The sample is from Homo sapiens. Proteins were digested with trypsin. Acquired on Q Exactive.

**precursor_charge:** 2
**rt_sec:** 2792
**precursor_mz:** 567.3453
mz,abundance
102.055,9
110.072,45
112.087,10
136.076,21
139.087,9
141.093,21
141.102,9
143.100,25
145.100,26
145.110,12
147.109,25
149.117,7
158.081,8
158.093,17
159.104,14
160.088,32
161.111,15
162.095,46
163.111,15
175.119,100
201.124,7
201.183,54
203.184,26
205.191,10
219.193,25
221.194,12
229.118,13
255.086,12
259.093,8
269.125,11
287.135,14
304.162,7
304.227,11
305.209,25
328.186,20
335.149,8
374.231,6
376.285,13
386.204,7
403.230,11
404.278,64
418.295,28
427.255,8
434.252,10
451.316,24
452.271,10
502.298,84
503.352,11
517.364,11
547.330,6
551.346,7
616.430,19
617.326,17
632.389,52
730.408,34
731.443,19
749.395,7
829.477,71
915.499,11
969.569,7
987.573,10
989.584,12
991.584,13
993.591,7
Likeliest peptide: (itraq8)-VLDVVER
Probability correct: 98%
Next best: none
Calculated monoisotopic mass: 1132.6759 Da | Explained intensity: 36%
Ions assigned: 175.119 is y1, 304.162 is y2, 403.230 is y3, 502.298 is y4, 617.326 is y5, 730.408 is y6, 404.278 is b1, 517.364 is b2, 632.389 is b3, 158.093 is y1-NH3, 287.135 is y2-NH3, 386.204 is y3-NH3, 376.285 is a1, 328.186 is LDV internal, 427.255 is LDVV internal, 102.055 is immonium E, 112.087 is immonium R-NH3